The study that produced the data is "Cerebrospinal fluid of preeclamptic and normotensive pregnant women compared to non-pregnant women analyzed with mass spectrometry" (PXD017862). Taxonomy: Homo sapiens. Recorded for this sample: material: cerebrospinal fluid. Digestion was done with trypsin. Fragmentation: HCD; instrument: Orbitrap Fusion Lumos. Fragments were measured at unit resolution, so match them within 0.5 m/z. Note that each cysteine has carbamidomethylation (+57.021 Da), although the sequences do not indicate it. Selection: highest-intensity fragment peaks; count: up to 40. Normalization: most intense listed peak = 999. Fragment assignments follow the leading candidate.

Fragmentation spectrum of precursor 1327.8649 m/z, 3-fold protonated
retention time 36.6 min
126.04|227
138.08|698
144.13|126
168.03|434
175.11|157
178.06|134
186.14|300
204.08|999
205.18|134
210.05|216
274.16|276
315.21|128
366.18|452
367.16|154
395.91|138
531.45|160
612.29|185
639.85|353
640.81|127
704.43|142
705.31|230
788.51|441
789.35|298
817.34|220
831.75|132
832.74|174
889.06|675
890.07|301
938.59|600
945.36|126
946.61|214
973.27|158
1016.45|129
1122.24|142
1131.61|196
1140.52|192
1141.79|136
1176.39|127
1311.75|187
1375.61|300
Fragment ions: 175.11 y1 +R, 395.91 y6(2+), 531.45 y9(2+) +AEA, 639.85 y11(2+) +GC, 704.43 y12(2+) +E, 788.51 y14(2+) +PA, 831.75 y15(2+) +S, 889.06 y17(2+) +GG, 946.61 y18(2+) +D, 315.21 b3 +CPG
Sequences that fit:
#1 CPGCGQGVQAGCPGGCVEEEDGGSPAEGCAEAEGCLRR with an M+1 precursor (low, 60%)
#2 CPGCGQ[Deamidated]GVQAGCPGGCVEEEDGGSPAEGCAEAEGCLRR (very low, 20%)
#3 CPGCGQGVQ[Deamidated]AGCPGGCVEEEDGGSPAEGCAEAEGCLRR (very low, 5%)
From protein: Insulin-like growth factor-binding protein 6 (IGFBP6, P24592)
Residues: 29-66
Observed mass: 3980.573 Da (M+1 peak)